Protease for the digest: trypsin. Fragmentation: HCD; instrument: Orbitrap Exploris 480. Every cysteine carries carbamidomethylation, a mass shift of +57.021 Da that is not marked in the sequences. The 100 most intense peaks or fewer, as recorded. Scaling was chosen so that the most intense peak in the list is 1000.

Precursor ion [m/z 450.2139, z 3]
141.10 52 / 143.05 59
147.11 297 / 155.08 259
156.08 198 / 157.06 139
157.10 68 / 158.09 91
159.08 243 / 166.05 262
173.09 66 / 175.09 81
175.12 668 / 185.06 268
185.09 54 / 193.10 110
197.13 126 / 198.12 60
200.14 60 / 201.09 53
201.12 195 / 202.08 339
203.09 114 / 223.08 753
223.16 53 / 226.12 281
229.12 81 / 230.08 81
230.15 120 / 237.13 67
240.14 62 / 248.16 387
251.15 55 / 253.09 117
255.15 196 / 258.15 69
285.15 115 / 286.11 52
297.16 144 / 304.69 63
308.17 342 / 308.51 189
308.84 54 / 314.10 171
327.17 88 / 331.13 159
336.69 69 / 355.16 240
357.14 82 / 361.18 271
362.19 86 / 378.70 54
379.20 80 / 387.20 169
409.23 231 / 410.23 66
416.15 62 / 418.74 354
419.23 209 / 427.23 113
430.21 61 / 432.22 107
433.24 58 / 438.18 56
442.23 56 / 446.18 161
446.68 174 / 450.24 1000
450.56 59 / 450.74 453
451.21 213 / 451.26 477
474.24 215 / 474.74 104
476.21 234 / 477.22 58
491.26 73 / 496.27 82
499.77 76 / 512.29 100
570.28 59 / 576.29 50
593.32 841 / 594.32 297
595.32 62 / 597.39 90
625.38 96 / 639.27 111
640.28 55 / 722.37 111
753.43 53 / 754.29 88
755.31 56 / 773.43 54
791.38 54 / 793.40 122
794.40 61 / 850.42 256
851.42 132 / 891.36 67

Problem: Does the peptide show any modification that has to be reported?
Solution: The answer is no.

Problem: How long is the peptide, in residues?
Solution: 13 residues in total.

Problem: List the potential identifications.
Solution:
#1 SNEAPGAEPSPHR - 0.99

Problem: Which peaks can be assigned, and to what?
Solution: 175.12 [y1] | 409.23 [y3] | 496.27 [y4] | 593.32 [y5] | 297.16 [y5^2+] | 722.37 [y6] | 793.40 [y7] | 850.42 [y8] | 474.24 [y9^2+] | 202.08 [b2] | 331.13 [b3] | 158.09 [y1-NH3] | 576.29 [y5-NH3] | 185.06 [b2-NH3] | 314.10 [b3-NH3] | 226.12 [int APG] | 355.16 [int EAPG] | 203.09 [b2 isotope] | 410.23 [y3 isotope] | 474.74 [y9^2+ isotope] | 594.32 [y5 isotope] | 595.32 [y5 2nd isotope] | 794.40 [y7 isotope] | 851.42 [y8 isotope]